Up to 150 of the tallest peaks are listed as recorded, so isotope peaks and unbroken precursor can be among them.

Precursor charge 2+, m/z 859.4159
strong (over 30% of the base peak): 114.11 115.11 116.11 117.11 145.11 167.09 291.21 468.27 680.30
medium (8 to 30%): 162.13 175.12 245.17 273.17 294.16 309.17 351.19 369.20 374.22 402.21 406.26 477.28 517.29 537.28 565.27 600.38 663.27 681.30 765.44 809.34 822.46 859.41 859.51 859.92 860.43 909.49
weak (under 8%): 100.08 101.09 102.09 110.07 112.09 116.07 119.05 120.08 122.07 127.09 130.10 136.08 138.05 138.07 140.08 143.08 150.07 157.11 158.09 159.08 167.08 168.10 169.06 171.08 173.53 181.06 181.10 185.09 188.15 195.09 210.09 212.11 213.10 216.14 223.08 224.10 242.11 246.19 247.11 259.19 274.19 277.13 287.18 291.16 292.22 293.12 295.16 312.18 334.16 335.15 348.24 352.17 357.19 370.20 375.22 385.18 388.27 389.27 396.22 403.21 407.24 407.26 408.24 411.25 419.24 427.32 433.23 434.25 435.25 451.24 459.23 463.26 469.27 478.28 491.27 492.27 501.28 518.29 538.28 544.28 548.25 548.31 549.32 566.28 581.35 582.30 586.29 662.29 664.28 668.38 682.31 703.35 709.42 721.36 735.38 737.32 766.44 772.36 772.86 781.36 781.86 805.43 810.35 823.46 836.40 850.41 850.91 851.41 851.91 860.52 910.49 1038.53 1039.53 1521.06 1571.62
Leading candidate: [iTRAQ4plex]-QEYDESGPSIVH[Carbamidomethyl]R - 0.75; alternatively anything else - 0.25
Neutral mass: 1716.817 Da
Peak labels:
110.07,imm. H
112.09,imm. R-NH3
114.11,tag reporter
115.11,tag reporter
116.11,tag reporter
117.11,tag reporter
136.08,imm. Y
145.11,intact tag
157.11,y1-H2O
158.09,y1-NH3
167.08,internal-PS-H2O
175.12,y1
185.09,internal-PS
224.10,internal-SGP-H2O
242.11,internal-SGP
245.17,a1
273.17,b1
294.16,internal-VH[Carbamidomethyl]
295.16,internal-VH[Carbamidomethyl]+i
351.19,y2-H2O
352.17,y2-NH3
369.20,y2
370.20,y2+i
374.22,a2
375.22,a2+i
385.18,b2-NH3
402.21,b2
403.21,b2+i
407.24,internal-IVH[Carbamidomethyl]
451.24,y3-NH3
468.27,y3
469.27,y3+i
537.28,a3
538.28,a3+i
548.25,b3-NH3
565.27,b3
566.28,b3+i
581.35,y4
662.29,b4-H2O
663.27,b4-NH3
664.28,b4-NH3+i
668.38,y5
680.30,b4
681.30,b4+i
682.31,b4+2i
765.44,y6
766.44,y6+i
772.36,b12^2
772.86,b12^2+i
805.43,y7-NH3
809.34,b5
810.35,b5+i
822.46,y7
823.46,y7+i
850.41,precursor-H2O^2
850.91,precursor-NH3^2
851.41,precursor-NH3^2+i
851.91,precursor-NH3^2+2i
859.41,precursor^2
859.92,precursor^2+i
860.43,precursor^2+2i
909.49,y8
910.49,y8+i
1038.53,y9
1039.53,y9+i

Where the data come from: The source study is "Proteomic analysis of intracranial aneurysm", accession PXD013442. Sample organism: Homo sapiens. The sample: material: brain vessel tissue; groups in itraq mix: control and three intracranial aneurysm subgroups (pooled). Digestion: trypsin. Instrument: LTQ Orbitrap; fragmentation: HCD.